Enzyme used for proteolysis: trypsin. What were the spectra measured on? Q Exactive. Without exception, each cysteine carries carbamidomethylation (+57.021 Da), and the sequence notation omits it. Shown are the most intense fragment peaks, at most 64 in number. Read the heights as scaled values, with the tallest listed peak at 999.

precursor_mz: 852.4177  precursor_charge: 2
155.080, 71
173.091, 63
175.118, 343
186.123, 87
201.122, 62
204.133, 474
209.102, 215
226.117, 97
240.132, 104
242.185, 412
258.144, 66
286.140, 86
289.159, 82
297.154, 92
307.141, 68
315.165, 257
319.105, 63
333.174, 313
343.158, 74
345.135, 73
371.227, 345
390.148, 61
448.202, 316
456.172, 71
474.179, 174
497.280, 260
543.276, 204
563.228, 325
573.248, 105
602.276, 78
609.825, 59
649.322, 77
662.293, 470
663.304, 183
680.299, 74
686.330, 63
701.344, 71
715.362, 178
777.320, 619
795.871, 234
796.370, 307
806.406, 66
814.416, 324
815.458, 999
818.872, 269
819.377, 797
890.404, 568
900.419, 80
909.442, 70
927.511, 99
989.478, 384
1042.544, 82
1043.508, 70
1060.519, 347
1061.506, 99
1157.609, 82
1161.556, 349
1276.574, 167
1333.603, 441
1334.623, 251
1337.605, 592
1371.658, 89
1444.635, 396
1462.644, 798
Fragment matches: -
Plausible peptides: unidentified